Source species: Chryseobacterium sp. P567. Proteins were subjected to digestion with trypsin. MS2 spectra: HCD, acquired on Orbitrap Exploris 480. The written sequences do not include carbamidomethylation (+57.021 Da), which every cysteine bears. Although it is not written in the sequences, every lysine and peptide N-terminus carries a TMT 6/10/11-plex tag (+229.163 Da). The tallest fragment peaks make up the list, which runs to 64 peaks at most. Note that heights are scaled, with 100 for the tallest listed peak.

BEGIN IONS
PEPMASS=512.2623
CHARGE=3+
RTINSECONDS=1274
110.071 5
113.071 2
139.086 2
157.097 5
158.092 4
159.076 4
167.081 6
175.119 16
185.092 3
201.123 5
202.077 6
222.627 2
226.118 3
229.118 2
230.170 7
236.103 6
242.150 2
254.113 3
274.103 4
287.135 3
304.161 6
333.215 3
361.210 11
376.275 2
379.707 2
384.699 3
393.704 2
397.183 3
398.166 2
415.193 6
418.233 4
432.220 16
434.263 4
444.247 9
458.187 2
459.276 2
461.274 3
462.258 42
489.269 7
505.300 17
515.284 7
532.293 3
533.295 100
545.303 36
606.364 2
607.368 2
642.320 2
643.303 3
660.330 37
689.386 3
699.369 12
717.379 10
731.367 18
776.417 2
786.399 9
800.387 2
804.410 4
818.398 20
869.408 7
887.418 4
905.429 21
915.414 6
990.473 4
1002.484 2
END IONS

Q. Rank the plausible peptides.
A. {"MTAPSSADLQER": 0.99}

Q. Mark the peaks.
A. [(533.295, "b3"), (462.258, "b2"), (660.330, "y5"), (545.303, "y4"), (905.429, "y8"), (818.398, "y7"), (731.367, "y6"), (505.300, "a3"), (432.220, "y3"), (175.119, "y1"), (699.369, "b5-H2O"), (361.210, "b1"), (717.379, "b5"), (786.399, "b6-H2O"), (444.247, "b2-H2O"), (515.284, "b3-H2O"), (230.170, "tag ion"), (304.161, "y2"), (167.081, "internal PS-H2O"), (415.193, "y3-NH3"), (157.097, "internal PS-CO"), (201.123, "internal DL-CO"), (434.263, "a2"), (804.410, "b6"), (159.076, "internal SA"), (990.473, "b8"), (274.103, "internal SAD"), (158.092, "y1-NH3"), (887.418, "y8-H2O"), (333.215, "a1"), (689.386, "a5"), (185.092, "internal PS"), (287.135, "y2-NH3"), (643.303, "y5-NH3"), (800.387, "y7-H2O"), (776.417, "a6"), (1002.484, "y9"), (458.187, "internal PSSAD"), (242.150, "internal LQ"), (229.118, "internal DL"), (642.320, "y5-H2O")]

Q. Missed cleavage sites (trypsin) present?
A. It has none.

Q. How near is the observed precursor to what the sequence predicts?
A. The calculated value is m/z 512.2626, and the resulting error is -0.6 ppm.

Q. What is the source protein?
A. Iron-containing alcohol dehydrogenase (EU348_09480, A0A411DM07, Chryseobacterium indologenes), residues 203 to 214; it is shared, with other genes numbering 5.